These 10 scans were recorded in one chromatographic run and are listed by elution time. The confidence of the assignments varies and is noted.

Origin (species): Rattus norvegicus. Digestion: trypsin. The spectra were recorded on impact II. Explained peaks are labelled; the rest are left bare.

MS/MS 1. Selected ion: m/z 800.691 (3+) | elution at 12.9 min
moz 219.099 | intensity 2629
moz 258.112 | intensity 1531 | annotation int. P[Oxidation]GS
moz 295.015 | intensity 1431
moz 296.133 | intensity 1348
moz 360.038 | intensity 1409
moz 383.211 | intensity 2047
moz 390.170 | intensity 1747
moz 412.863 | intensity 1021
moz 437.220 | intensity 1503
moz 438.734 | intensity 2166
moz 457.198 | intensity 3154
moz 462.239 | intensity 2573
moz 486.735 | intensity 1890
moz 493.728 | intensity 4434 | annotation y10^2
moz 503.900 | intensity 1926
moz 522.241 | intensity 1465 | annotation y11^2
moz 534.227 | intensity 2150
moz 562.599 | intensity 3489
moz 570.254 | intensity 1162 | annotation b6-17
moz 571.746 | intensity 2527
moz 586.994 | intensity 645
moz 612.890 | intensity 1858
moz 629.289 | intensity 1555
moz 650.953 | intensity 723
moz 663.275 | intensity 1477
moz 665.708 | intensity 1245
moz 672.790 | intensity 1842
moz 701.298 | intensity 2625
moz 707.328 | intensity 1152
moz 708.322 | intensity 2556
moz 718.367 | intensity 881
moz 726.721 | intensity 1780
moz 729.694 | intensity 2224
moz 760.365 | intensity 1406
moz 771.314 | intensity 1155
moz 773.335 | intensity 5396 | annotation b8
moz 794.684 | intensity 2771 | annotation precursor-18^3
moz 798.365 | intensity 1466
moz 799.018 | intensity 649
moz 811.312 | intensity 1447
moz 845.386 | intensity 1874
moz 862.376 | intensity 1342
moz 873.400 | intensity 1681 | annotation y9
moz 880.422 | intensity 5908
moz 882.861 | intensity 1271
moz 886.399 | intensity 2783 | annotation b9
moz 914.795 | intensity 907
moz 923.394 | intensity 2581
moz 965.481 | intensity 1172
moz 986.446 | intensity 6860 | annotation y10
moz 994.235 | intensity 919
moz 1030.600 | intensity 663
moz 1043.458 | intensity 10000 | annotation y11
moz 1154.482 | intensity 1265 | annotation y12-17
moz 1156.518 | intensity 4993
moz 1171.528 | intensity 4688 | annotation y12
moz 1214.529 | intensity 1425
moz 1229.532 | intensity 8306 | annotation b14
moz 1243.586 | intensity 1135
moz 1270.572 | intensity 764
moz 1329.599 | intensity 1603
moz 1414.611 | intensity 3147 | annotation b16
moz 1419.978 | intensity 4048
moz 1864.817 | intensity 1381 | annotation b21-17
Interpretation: GETGNKGEP[Oxidation]GSAGAQGP[Oxidation]P[Oxidation]GPSGEEGK
Estimated probability: 0.35
Other contenders: none close

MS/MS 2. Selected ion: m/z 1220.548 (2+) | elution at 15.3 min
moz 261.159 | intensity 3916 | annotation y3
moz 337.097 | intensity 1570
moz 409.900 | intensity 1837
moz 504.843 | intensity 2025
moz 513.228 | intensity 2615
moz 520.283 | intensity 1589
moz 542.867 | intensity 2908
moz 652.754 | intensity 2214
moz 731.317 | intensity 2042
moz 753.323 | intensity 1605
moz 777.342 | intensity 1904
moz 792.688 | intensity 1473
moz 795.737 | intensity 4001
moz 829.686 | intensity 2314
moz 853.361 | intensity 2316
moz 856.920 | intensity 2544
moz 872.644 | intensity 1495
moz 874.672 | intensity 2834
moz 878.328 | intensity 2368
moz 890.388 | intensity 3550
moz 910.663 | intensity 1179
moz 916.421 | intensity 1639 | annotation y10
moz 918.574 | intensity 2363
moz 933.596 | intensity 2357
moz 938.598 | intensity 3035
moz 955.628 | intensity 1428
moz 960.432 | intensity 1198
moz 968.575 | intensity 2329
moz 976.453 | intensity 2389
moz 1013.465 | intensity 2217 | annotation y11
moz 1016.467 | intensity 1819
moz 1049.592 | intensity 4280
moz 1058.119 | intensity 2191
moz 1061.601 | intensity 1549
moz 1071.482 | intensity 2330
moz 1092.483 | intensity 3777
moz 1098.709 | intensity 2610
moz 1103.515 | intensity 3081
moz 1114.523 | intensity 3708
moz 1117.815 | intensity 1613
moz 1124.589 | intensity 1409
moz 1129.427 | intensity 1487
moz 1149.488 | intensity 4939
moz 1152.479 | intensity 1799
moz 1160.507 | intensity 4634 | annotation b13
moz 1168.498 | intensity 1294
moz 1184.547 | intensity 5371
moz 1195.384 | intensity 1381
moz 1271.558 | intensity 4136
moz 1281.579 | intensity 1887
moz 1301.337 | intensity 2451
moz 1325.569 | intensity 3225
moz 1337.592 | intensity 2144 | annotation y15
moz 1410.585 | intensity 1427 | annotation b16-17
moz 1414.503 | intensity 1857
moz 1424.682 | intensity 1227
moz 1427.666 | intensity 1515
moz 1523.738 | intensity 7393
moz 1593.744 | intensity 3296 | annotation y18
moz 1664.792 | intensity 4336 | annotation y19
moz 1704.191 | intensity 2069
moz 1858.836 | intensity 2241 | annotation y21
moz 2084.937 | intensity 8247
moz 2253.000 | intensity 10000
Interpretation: GEP[Oxidation]GPQGHAGAQGPP[Oxidation]GPP[Oxidation]GNNGSP[Oxidation]GGK
Estimated probability: 0.35
Other contenders: none close

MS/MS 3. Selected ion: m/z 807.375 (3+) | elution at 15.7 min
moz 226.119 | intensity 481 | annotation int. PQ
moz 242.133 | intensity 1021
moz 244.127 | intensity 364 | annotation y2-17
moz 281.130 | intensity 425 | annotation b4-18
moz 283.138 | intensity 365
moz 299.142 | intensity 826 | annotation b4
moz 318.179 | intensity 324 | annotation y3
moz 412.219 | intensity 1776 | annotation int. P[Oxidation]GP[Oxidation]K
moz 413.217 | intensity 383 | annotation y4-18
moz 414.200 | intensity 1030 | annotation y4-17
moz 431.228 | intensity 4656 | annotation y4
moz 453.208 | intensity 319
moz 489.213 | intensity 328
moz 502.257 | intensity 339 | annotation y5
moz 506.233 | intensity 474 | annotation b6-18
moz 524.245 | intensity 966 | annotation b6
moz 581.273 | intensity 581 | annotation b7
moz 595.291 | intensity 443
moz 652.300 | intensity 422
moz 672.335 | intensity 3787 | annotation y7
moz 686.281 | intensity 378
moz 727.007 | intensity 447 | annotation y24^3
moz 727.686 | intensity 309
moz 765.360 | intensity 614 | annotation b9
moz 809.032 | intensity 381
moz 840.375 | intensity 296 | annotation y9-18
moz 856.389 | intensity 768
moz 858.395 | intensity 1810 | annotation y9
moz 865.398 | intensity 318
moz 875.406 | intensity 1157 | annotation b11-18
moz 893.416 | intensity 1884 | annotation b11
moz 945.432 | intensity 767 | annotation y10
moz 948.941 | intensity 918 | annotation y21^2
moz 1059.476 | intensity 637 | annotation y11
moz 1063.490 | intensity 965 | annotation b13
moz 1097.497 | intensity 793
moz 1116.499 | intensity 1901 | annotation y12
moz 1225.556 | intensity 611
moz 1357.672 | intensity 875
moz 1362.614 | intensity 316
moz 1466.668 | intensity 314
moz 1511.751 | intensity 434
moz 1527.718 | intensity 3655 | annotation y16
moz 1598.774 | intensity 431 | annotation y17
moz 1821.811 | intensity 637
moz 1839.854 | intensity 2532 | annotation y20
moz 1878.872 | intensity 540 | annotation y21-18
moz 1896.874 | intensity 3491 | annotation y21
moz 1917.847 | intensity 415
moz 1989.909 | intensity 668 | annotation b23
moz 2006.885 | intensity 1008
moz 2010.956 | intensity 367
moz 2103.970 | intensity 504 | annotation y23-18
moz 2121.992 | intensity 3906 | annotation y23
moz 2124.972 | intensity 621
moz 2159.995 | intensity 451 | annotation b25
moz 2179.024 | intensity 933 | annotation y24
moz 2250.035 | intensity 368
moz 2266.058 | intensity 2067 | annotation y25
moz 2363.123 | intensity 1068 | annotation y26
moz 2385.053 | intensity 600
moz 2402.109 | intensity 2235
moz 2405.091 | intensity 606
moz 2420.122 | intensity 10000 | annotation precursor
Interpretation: GPSGPQGPSGAP[Oxidation]GP[Oxidation]KGNSGEP[Oxidation]GAP[Oxidation]GNK
Estimated probability: 0.70
Other contenders: none close

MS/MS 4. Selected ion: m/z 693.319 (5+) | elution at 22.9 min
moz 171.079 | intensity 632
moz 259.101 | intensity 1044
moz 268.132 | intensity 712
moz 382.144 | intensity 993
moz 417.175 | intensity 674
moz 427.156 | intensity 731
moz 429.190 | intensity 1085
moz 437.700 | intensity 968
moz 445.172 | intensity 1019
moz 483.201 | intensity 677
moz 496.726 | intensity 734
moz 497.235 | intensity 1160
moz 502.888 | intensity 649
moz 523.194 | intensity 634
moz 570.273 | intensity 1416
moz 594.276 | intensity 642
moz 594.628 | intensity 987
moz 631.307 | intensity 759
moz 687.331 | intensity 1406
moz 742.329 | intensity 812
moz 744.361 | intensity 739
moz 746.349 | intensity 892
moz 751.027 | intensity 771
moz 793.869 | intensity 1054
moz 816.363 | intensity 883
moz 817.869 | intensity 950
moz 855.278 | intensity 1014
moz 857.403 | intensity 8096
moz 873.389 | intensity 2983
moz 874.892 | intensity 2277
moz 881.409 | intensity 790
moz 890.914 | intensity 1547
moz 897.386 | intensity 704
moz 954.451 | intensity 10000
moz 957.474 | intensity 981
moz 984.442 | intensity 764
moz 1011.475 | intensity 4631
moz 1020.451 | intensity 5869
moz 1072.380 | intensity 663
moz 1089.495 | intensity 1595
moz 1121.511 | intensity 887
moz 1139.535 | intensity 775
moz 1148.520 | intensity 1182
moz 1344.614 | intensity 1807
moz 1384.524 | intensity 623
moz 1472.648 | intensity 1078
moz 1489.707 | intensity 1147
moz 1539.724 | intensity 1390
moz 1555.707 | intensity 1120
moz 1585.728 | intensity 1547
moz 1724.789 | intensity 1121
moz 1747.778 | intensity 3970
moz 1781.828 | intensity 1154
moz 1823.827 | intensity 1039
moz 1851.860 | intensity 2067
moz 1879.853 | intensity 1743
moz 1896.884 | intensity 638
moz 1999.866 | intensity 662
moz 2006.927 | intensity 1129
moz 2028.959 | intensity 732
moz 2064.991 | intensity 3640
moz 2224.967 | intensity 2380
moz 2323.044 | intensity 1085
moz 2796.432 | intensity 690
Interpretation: unknown

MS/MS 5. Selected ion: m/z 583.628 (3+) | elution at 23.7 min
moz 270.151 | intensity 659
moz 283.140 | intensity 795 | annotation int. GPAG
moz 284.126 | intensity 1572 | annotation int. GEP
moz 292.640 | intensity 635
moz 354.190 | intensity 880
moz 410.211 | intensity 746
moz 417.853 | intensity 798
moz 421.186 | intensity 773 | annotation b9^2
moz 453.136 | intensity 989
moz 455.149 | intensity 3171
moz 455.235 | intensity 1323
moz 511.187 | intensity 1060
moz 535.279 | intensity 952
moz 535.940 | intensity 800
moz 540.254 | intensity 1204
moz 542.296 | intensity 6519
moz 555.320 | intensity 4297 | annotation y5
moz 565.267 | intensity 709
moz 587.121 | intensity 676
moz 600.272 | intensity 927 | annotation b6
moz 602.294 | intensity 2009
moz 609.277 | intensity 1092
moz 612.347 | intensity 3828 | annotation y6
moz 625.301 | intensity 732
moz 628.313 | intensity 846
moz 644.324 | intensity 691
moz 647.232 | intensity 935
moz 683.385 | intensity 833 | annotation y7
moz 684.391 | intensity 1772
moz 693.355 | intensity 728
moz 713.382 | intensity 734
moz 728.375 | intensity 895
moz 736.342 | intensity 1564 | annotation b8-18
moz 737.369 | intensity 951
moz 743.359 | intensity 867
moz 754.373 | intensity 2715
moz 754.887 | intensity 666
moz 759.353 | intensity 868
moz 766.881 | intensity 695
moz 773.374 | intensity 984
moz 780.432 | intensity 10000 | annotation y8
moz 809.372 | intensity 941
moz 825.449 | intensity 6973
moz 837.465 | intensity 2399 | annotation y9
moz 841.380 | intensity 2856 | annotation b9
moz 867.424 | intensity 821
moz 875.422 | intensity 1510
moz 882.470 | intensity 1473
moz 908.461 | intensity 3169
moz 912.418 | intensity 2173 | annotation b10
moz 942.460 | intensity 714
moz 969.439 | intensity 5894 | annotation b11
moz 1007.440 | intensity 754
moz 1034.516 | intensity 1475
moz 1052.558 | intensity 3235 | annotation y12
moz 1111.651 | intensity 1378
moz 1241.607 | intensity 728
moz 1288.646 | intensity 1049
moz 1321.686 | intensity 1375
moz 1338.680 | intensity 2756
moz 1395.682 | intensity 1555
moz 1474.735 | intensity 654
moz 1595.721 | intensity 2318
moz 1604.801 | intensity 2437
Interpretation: RGSP[Oxidation]GEPGSAGPAGPP[Oxidation]GLR
Estimated probability: 0.40
Other contenders: RGSPGEP[Oxidation]GSAGPAGPP[Oxidation]GLR 0.30
Positional isomers that this scan does not fully resolve.

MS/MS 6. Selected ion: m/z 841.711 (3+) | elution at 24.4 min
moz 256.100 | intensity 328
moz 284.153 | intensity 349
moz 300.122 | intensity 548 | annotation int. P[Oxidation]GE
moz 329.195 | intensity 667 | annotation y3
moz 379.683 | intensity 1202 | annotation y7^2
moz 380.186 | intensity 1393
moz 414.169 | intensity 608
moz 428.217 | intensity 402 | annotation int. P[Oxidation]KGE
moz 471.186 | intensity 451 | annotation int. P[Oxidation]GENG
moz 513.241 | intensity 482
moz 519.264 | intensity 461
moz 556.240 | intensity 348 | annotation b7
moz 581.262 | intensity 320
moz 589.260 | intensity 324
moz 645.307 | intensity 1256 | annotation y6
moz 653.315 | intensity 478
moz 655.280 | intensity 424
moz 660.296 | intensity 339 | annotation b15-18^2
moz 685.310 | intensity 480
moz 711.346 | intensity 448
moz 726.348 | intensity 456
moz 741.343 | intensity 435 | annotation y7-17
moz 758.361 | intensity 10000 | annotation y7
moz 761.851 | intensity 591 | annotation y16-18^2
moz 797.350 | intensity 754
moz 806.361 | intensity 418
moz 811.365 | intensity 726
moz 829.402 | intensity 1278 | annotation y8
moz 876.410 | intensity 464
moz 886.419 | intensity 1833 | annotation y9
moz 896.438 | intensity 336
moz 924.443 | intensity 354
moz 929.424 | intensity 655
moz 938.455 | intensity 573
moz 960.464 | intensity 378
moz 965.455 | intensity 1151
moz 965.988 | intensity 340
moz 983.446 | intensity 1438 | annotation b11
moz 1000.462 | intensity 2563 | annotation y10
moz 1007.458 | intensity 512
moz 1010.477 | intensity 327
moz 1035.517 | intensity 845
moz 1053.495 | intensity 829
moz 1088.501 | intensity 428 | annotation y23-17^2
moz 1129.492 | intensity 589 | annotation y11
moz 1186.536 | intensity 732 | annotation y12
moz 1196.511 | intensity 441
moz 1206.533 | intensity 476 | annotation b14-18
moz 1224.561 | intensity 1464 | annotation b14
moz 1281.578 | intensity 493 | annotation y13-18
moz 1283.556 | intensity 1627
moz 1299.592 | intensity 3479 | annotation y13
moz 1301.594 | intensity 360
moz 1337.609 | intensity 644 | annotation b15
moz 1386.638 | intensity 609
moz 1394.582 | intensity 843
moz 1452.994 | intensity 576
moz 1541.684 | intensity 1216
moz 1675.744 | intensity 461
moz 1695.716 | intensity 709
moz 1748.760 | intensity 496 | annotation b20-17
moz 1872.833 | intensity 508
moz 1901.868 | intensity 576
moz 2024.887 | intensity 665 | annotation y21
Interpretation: GDTGPAGP[Oxidation]KGEPGSP[Oxidation]GENGAP[Oxidation]GQMGPR
Estimated probability: 0.20
Other contenders: GDTGPAGPKGEP[Oxidation]GSP[Oxidation]GENGAP[Oxidation]GQMGPR 0.15
Positional isomers that this scan does not fully resolve.

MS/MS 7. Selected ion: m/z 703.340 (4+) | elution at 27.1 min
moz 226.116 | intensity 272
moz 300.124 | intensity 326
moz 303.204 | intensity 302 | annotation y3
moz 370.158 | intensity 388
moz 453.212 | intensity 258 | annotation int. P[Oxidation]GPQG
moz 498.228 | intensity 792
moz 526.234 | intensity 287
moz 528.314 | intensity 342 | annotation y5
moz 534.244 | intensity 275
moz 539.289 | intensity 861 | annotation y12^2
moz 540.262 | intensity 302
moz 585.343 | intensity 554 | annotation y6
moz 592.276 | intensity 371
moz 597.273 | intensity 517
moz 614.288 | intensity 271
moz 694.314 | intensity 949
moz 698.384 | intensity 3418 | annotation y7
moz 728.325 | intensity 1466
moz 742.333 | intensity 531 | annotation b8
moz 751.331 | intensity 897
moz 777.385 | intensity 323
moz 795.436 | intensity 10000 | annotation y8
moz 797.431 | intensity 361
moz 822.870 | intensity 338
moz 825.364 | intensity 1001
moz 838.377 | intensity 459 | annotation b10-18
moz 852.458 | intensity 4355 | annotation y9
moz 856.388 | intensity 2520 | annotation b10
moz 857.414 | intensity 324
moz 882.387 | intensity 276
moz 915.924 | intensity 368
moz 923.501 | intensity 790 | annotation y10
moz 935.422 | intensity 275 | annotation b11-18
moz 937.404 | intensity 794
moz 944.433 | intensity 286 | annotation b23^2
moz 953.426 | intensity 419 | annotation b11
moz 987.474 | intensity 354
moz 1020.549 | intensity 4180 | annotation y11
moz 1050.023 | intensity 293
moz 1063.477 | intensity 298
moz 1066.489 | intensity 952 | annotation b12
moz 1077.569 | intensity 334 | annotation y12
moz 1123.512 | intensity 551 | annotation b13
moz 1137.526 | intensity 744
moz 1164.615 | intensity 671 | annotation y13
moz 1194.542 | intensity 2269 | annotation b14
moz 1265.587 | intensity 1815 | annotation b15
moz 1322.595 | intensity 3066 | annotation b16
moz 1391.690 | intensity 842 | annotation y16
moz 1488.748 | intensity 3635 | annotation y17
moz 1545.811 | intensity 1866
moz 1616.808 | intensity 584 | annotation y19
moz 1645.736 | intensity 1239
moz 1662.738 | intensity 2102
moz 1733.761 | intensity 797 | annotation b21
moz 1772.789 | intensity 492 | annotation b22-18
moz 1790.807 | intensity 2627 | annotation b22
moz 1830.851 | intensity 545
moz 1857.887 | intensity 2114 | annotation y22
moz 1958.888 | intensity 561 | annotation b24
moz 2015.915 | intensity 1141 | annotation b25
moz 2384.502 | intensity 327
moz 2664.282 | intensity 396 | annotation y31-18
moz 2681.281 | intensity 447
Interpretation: GAP[Oxidation]GEKGEGGPP[Oxidation]GAAGPP[Oxidation]GGSGPAGPP[Oxidation]GPQGVK
Estimated probability: 0.60
Other contenders: none close

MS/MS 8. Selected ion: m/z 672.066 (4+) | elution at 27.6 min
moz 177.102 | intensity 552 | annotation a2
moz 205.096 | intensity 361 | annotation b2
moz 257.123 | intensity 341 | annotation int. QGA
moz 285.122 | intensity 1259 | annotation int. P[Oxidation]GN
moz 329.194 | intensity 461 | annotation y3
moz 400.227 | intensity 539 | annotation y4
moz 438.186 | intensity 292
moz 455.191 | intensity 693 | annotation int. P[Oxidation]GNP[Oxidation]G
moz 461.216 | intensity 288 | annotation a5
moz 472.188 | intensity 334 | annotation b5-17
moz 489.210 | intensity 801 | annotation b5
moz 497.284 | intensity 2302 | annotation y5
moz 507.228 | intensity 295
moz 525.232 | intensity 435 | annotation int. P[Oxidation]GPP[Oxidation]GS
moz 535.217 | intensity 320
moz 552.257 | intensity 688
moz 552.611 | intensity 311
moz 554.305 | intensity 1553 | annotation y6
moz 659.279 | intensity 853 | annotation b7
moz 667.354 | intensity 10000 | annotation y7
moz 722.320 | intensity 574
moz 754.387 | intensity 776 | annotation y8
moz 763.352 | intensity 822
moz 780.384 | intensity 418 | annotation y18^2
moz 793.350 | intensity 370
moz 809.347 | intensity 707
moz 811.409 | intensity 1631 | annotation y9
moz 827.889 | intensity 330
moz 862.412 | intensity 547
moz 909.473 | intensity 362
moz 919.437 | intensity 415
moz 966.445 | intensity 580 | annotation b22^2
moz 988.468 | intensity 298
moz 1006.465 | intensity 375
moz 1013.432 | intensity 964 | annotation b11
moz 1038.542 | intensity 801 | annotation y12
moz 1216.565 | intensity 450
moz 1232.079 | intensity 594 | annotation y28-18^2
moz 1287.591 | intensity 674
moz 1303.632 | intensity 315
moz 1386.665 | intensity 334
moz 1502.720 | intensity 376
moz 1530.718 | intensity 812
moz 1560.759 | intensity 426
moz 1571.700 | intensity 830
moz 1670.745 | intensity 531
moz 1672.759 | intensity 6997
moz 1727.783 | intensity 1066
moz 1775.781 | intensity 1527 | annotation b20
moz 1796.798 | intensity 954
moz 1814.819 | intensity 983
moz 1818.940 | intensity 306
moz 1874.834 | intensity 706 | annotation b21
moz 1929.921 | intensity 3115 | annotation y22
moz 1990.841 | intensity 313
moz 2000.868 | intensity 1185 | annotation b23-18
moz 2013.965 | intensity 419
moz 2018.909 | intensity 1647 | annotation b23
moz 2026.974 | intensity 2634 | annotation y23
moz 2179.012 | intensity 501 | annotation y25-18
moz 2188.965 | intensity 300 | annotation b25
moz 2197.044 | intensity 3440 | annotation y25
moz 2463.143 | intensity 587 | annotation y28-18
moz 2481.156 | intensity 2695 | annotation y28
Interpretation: GFP[Oxidation]GNP[Oxidation]GPP[Oxidation]GSP[Oxidation]GAAGHQGAVGSP[Oxidation]GPAGPR
Estimated probability: 0.70
Other contenders: none close

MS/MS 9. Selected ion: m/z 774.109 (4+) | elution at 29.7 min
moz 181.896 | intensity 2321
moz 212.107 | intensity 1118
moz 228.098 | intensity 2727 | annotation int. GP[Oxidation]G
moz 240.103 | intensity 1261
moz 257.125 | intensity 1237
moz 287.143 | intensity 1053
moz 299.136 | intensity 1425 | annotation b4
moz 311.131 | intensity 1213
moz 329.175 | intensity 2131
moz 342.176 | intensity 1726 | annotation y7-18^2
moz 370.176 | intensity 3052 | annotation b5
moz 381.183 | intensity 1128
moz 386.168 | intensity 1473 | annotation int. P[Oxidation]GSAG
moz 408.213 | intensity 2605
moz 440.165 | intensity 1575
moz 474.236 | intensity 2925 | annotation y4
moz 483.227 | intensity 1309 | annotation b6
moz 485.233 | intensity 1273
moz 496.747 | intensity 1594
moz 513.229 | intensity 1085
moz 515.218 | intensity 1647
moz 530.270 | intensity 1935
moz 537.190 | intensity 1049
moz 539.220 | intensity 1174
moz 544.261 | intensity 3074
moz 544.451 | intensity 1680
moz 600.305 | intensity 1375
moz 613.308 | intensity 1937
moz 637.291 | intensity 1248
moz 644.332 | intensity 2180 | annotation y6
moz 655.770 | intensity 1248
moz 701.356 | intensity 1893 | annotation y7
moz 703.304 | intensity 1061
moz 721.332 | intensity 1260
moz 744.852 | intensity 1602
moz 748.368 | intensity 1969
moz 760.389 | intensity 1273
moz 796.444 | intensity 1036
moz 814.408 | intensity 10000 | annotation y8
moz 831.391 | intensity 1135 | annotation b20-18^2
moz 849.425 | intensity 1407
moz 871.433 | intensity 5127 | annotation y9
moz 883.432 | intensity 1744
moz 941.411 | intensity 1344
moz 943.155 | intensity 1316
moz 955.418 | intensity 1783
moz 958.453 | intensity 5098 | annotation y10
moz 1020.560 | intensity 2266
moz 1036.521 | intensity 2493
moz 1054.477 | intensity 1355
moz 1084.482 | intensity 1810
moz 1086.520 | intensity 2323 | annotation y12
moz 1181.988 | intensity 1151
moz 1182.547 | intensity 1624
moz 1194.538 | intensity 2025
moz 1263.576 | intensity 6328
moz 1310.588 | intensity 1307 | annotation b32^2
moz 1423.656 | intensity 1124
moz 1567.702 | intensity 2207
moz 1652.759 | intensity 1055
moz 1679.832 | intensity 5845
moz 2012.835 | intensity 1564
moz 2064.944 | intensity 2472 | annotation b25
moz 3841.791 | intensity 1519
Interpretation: GPSGAP[Oxidation]GP[Oxidation]DGNKGEAGAVGAP[Oxidation]GSAGASGP[Oxidation]GGLP[Oxidation]GER
Estimated probability: 0.15
Other contenders: GP[Oxidation]SGAP[Oxidation]GPDGNKGEAGAVGAP[Oxidation]GSAGASGP[Oxidation]GGLP[Oxidation]GER 0.15
Positional isomers that this scan does not fully resolve.

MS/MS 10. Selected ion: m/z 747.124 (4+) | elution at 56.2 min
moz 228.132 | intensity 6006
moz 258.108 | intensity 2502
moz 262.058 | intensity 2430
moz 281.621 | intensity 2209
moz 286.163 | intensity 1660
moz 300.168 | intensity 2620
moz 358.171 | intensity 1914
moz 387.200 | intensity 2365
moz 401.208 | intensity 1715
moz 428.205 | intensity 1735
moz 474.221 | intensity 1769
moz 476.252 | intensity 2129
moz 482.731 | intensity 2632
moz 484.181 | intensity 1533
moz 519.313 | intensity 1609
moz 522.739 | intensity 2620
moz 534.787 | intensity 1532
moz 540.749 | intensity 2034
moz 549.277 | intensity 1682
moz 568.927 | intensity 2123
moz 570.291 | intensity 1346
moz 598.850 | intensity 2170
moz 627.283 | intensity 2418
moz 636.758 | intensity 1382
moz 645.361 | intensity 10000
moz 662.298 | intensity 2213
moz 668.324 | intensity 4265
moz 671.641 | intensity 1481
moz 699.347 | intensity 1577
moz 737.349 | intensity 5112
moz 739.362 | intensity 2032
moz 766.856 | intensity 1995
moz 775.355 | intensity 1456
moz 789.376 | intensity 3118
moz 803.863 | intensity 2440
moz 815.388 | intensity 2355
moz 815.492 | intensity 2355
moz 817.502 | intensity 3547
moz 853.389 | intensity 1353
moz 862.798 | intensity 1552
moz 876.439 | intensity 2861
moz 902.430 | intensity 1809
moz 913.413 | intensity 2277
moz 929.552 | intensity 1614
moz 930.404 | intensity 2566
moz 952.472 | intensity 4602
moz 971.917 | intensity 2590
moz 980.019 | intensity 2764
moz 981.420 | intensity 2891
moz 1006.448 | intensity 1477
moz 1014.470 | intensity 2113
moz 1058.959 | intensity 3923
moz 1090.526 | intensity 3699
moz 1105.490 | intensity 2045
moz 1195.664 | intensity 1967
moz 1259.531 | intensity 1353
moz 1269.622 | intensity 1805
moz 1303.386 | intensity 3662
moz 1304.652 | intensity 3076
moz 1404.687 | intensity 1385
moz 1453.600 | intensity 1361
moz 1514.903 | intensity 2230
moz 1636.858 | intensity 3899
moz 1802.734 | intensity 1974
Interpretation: no peptide assigned